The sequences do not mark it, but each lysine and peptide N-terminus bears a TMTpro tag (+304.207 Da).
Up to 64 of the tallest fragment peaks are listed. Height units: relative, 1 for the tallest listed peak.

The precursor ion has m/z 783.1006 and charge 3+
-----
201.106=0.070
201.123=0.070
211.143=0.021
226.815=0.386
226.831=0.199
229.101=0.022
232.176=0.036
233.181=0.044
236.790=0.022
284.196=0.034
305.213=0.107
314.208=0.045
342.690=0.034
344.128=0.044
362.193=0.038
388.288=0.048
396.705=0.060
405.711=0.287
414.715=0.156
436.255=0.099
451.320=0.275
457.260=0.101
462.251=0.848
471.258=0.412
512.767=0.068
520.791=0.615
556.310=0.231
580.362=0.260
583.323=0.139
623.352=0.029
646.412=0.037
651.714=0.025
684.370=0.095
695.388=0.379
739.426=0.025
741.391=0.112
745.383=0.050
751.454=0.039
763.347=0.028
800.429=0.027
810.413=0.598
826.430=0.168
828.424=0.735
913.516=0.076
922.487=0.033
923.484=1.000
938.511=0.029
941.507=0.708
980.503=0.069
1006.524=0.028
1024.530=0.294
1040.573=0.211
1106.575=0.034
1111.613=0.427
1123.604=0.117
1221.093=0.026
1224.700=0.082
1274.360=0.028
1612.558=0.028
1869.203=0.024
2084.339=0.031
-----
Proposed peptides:
- MFTGSIVAIVTPMDEK (0.65)
- MFTGSIVALVTPMDEK (0.35)
Peak identities, taking the likeliest candidate:
y1+	451.320
y2+	580.362
y3+	695.388
y4+	826.430
y5+	923.484
y6+	1024.530
y6++	512.767
y7+	1123.604
b1+	436.255
b2+	583.323
b3+	684.370
b4+	741.391
b5+	828.424
b6+	941.507
b7+	1040.573
b8+	1111.613
b9+	1224.700
y6-H2O+	1006.524
y7-NH3+	1106.575
b5-H2O+	810.413
a5+	800.429
a6+	913.516
int(PM-CO)	201.106
int(SI)	201.123
int(PM)	229.101
int(IVA)	284.196
int(IVT)	314.208
int(PMD)	344.128
whole tag	305.213

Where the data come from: Proteins were proteolysed with trypsin. For these measurements the instrument was Orbitrap Fusion Lumos.